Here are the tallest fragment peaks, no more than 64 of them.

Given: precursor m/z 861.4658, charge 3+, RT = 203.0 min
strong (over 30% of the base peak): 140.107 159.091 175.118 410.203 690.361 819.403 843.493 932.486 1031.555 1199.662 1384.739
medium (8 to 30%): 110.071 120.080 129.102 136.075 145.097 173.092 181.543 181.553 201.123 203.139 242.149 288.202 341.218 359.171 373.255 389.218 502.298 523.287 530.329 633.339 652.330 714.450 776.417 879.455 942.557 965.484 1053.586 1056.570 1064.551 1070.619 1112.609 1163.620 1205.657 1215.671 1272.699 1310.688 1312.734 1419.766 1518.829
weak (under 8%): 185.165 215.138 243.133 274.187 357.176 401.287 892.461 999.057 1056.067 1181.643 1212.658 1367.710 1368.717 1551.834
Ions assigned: 175.118 [y1], 274.187 [y2], 373.255 [y3], 502.298 [y4], 633.339 [y5], 690.361 [y6], 819.403 [y7], 410.203 [y7 2+], 932.486 [y8], 1031.555 [y9], 1215.671 [y10], 1272.699 [y11], 1419.766 [y12], 1518.829 [y13], 1056.067 [y18 2+], 1112.609 [y19 2+], 1205.657 [y20 2+], 173.092 [b2], 359.171 [b3], 965.484 [b8], 1064.551 [b9], 1163.620 [b10], 1310.688 [b11], 1367.710 [b12], 1551.834 [b13], 776.417 [b13 2+], 145.097 [a2], 215.138 [LE-CO internal], 242.149 [GK[+56.0262] internal], 243.133 [LE internal], 341.218 [GK[+56.0262]V internal], 357.176 [DGK[+56.0262] internal], 389.218 [FGK[+56.0262] internal], 110.071 [imm H], 120.080 [imm F], 159.091 [imm W], 1056.570 [y18 2+ M+1], 1368.717 [b12 M+1]
Proposed peptide: TAWLDGK[+56.0262]HVVFGK[+56.0262]VLEGMEVVR (strong)
Mods: propionylation on K7 and propionylation on K13; Formula: C119H188N30O32S; Monoisotopic mass: 2581.3727 Da; Intensity explained: 63%; Protein: Peptidyl-prolyl cis-trans isomerase B (PPIB, P23284); Residues: 159-180; Taxon: Homo sapiens; Measured neutral mass: 2581.376 Da

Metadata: Organisms in this study: Escherichia coli and Homo sapiens. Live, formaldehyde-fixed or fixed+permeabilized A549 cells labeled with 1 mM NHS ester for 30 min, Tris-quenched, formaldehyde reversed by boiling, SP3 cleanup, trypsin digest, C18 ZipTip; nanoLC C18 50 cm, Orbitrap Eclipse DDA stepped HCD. The sample: strain: A549; material: cells; treatment: 4% formaldehyde fixation; dose: 1 mM labeling reagent; time: 30 min labeling; medium: Ham's F-12K with 10% FBS. Proteins were cut into peptides with trypsin. The fragmentation method was HCD, and the measurements were made on Orbitrap Eclipse.